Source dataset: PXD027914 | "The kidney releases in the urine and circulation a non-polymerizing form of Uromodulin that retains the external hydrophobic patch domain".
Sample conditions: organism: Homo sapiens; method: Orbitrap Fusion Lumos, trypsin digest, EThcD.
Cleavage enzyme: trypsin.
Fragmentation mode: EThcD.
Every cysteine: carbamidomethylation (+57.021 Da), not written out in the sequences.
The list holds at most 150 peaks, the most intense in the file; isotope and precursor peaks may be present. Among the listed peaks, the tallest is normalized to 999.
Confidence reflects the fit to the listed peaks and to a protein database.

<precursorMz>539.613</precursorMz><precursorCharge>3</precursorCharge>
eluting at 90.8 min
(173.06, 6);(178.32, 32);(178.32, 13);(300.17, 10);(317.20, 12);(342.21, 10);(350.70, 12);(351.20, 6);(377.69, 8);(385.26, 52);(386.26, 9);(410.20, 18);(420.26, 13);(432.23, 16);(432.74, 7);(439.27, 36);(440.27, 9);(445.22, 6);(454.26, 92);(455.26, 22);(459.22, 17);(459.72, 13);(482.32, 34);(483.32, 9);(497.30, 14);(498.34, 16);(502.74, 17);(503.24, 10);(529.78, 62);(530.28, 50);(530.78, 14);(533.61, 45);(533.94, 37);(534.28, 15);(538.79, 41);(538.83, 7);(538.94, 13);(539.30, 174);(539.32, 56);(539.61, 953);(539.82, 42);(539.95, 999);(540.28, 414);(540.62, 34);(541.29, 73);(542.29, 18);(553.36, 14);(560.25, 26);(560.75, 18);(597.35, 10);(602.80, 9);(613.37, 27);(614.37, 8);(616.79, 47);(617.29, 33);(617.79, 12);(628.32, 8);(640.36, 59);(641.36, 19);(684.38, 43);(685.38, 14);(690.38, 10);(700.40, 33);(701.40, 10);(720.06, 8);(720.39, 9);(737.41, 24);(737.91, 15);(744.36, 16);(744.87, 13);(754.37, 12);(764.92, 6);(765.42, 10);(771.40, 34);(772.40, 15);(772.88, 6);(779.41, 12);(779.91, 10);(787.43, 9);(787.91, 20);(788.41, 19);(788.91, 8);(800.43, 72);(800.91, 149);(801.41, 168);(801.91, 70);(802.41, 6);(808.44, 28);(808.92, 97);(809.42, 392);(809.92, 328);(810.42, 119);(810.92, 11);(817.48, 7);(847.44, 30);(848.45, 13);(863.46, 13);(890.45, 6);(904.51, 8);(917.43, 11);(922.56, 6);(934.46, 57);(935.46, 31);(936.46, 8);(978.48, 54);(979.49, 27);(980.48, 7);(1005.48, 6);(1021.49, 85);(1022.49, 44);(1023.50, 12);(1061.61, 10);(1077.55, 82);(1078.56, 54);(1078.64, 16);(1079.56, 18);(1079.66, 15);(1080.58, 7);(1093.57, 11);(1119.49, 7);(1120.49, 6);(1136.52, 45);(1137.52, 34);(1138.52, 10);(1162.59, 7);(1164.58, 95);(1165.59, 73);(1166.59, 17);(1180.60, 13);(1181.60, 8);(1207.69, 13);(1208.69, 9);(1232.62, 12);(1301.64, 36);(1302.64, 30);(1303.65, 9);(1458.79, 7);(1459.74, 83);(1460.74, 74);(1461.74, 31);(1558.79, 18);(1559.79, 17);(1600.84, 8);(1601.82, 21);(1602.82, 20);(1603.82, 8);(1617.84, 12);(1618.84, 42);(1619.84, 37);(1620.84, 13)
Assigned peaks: 300.17 b2, 317.20 c2, 350.70 y6++, 351.20 y6++ 13C, 377.69 b6++, 385.26 y3, 386.26 y3 13C, 432.23 y7++, 432.74 y7++ 13C, 454.26 c3, 455.26 c3 13C, 459.22 b7++, 459.72 b7++ 13C, 482.32 z4, 483.32 z4 13C, 498.34 y4, 502.74 b8++, 503.24 b8++ 13C, 533.61 p-H2O+++, 533.94 p-H2O+++ 13C, 534.28 p-H2O+++ 13C2, 539.61 p+++, 539.95 p+++ 13C, 540.28 c4-H, 541.29 c4-H 13C, 542.29 c4-H 13C2, 560.25 b9++, 560.75 b9++ 13C, 597.35 z5, 613.37 y5, 614.37 y5 13C, 616.79 b10++, 617.29 b10++ 13C, 617.79 b10++ 13C2, 640.36 c5, 641.36 c5 13C, 684.38 z6, 685.38 z6+H, 700.40 y6, 701.40 y6 13C, 744.36 z12++, 744.87 z12++ 13C, 754.37 b6, 771.40 c6, 772.40 c6 13C, 808.92 p++, 847.44 z7, 848.45 z7+H, 863.46 y7, 917.43 b7, 934.46 c7, 935.46 c7 13C, 936.46 c7 13C2, 978.48 z8, 979.49 z8+H, 980.48 z8+H 13C, 1021.49 c8, 1022.49 c8 13C, 1023.50 c8 13C2, 1077.55 z9, 1078.56 z9+H, 1079.56 z9+H 13C, 1093.57 y9, 1119.49 b9, 1120.49 b9 13C, 1136.52 c9, 1137.52 c9 13C, 1138.52 c9 13C2, 1162.59 y10-H2O, 1164.58 z10, 1165.59 z10+H, 1166.59 z10+H 13C, 1180.60 y10, 1181.60 y10 13C, 1301.64 z11, 1302.64 z11+H, 1303.65 z11+H 13C, 1459.74 c12, 1460.74 c12 13C, 1461.74 c12 13C2
Candidates, best first:
- LWHSVMYSDLPIR (prob. 75%)
- LWHSVMYSDLPLR (prob. 25%)
The sequence fits with Ile and with Leu.
Observed mass: 1615.817 Da